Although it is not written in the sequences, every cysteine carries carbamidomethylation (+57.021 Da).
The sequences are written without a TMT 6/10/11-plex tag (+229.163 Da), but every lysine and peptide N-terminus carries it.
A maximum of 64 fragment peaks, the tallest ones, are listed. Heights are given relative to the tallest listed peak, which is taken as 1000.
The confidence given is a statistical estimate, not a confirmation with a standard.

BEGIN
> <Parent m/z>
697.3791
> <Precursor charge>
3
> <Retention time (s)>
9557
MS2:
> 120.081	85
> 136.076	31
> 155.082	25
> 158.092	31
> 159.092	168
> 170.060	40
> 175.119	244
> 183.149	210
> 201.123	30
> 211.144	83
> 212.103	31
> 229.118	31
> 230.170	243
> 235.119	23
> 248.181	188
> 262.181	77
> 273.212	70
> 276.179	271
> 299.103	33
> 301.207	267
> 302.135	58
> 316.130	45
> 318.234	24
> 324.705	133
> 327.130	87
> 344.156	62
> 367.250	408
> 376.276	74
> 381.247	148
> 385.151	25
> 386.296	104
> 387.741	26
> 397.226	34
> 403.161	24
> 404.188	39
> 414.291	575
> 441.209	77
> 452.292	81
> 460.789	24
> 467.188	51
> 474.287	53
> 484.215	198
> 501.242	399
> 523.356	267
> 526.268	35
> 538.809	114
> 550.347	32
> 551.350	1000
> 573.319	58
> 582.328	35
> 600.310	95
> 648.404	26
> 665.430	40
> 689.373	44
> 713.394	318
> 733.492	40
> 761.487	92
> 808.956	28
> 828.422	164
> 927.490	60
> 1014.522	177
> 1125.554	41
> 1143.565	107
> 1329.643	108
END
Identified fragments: 175.119 (y1+ +R); 404.188 (y4+ +GGD); 501.242 (y5+ +P); 600.310 (y6+ +V); 713.394 (y7+ +L); 828.422 (y8+ +D); 927.490 (y9+ +V); 1014.522 (y10+ +S); 1143.565 (y11+ +E); 1329.643 (y12+ +W); 301.207 (b1+ +A); 414.291 (b2+ +L); 551.350 (b3+ +H); 276.179 (b3++); 648.404 (b4+ +P); 324.705 (b4++); 761.487 (b5+ +L); 381.247 (b5++); 474.287 (b6++ +W); 538.809 (b7++ +E); 582.328 (b8++ +S); 689.373 (b10++ +VD); 158.092 (y1-NH3+); 484.215 (y5-NH3+); 1125.554 (y11-H2O+); 573.319 (b8-H2O++); 273.212 (a1+); 386.296 (a2+); 523.356 (a3+); 733.492 (a5+); 155.082 (internal-PG); 183.149 (internal-PL-CO); 201.123 (internal-DL-CO); 211.144 (internal-PL); 212.103 (internal-PGG); 229.118 (internal-DL); 235.119 (internal-HP); 302.135 (internal-SVD); 316.130 (internal-WE); 327.130 (internal-PGGD); 385.151 (internal-WES-H2O); 397.226 (internal-PLW); 403.161 (internal-WES); 526.268 (internal-PLWE); 159.092 (immonium W); 230.170 (cleaved tag)
Candidate peptides:
1) ALHPLWESVDLVPGGDR | 99%
Mods: only the fixed ones
Formula: C92[13C]4H149N24[15N]O27
Theoretical neutral mass: 2089.1159 Da
Error: -0.2 ppm
Explained intensity: 82%
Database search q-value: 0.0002
Organism: Homo sapiens

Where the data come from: Sample organism: Homo sapiens. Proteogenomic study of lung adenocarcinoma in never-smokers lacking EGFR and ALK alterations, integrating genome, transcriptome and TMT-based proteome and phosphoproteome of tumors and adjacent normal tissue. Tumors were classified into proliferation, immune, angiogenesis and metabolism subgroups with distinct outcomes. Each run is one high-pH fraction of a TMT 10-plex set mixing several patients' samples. The sample: material: lung tissue; clinical group: never-smoker lung adenocarcinoma without EGFR or ALK alteration; extract: tryptic peptides, high-pH reversed-phase fraction, global proteome; fraction: 1. The protein sample was treated with trypsin for digestion. For these measurements the instrument was Q Exactive and fragmentation was done by HCD.